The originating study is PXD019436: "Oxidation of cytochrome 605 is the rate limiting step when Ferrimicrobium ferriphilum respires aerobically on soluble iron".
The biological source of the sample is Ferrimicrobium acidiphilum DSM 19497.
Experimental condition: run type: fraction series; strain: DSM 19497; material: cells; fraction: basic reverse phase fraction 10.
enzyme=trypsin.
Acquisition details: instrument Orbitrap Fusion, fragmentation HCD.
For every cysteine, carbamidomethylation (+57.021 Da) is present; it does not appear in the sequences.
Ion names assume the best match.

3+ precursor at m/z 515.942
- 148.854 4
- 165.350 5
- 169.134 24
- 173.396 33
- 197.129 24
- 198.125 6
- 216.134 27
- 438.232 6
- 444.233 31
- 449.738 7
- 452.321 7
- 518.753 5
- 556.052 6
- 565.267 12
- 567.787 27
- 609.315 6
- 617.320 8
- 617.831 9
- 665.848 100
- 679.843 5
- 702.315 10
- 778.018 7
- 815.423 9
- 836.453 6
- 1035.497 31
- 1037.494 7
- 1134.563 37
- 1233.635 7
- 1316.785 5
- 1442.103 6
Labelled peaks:
y5 565.267
y9 1035.497
y10 1134.563
y10^2+ 567.787
y11 1233.635
y11^2+ 617.320
y12^2+ 665.848
y12^3+ 444.233
b2 216.134
b2-H2O 198.125
internal-PV-CO 169.134
internal-PV 197.129
Ranked matches:
1. SKPVVGYLHTGMEK, probability 99%
PTMs: none
Elemental formula: C69H112N18O20S
Calculated mass: 1544.8021 Da
Explained intensity: 70%
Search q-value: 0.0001
Protein: NADH-quinone oxidoreductase subunit D (nqo4, A0A0D8FXH2)
Location: 96-109
Measured neutral mass: 1544.804 Da
Order taken from the database: S1-K2, G6-H9, T10-K14